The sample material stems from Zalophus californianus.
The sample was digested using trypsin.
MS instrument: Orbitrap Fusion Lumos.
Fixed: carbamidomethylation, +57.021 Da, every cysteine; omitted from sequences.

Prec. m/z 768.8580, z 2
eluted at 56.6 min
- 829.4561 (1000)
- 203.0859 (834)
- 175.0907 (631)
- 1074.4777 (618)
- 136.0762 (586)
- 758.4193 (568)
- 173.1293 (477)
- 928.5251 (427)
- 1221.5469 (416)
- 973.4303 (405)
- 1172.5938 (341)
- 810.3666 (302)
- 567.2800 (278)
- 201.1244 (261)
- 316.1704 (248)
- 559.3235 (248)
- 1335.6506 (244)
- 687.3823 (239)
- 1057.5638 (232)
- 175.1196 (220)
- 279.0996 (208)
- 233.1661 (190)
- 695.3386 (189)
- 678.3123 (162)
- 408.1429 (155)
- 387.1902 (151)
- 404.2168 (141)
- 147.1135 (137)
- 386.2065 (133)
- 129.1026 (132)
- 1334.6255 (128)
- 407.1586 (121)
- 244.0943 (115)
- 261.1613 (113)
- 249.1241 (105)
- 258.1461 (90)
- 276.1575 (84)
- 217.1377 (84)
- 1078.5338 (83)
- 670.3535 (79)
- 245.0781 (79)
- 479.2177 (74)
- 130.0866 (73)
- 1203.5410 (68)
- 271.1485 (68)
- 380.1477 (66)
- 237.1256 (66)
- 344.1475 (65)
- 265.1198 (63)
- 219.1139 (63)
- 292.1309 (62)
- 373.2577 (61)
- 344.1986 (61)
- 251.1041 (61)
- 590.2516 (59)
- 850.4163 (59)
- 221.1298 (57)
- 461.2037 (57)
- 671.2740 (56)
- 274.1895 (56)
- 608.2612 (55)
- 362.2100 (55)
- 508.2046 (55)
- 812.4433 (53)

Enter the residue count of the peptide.
It contains 12 residues.

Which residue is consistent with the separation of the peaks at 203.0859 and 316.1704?
Subtraction gives 113.0845, which matches the residue mass of leucine or isoleucine (L/I) (113.0841).

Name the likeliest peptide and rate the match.
AMLFTYDQYQEK (prob. 0.99)

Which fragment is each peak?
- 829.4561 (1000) none
- 203.0859 (834) b2+
- 175.0907 (631) a2+
- 1074.4777 (618) y8+
- 136.0762 (586) Y immonium
- 758.4193 (568) none
- 173.1293 (477) none
- 928.5251 (427) none
- 1221.5469 (416) y9+
- 973.4303 (405) y7+
- 1172.5938 (341) none
- 810.3666 (302) y6+
- 567.2800 (278) y4+
- 201.1244 (261) none
- 316.1704 (248) b3+
- 559.3235 (248) none
- 1335.6506 (244) none
- 687.3823 (239) none
- 1057.5638 (232) none
- 175.1196 (220) none
- 279.0996 (208) int(YD)
- 233.1661 (190) int(LF-CO)
- 695.3386 (189) y5+
- 678.3123 (162) y5-NH3+
- 408.1429 (155) none
- 387.1902 (151) y3-NH3+
- 404.2168 (141) y3+
- 147.1135 (137) y1+
- 386.2065 (133) y3-H2O+
- 129.1026 (132) y1-H2O+
- 1334.6255 (128) y10+
- 407.1586 (121) int(YDQ)
- 244.0943 (115) int(DQ)
- 261.1613 (113) int(LF)
- 249.1241 (105) int(FT)
- 258.1461 (90) y2-H2O+
- 276.1575 (84) y2+
- 217.1377 (84) none
- 1078.5338 (83) none
- 670.3535 (79) none
- 245.0781 (79) none
- 479.2177 (74) none
- 130.0866 (73) y1-NH3+
- 1203.5410 (68) y9-H2O+
- 271.1485 (68) none
- 380.1477 (66) int(TYD)
- 237.1256 (66) int(TY-CO)
- 344.1475 (65) none
- 265.1198 (63) int(TY)
- 219.1139 (63) none
- 292.1309 (62) int(QY)
- 373.2577 (61) none
- 344.1986 (61) int(LFT-H2O)
- 251.1041 (61) int(YD-CO)
- 590.2516 (59) none
- 850.4163 (59) none
- 221.1298 (57) int(FT-CO)
- 461.2037 (57) none
- 671.2740 (56) none
- 274.1895 (56) none
- 608.2612 (55) none
- 362.2100 (55) int(LFT)
- 508.2046 (55) int(TYDQ)
- 812.4433 (53) none
Another precursor seems to contribute: SLYDEVAAQGEVVR, 2+, precursor 768.39. Ions: y1+ 175.1196, b2+ 201.1244, y2+ 274.1895, y3+ 373.2577, b4+ 479.2177, y5+ 559.3235, b5+ 608.2612, y6+ 687.3823, y7+ 758.4193, y8+ 829.4561, y9+ 928.5251, y10+ 1057.5638, y11+ 1172.5938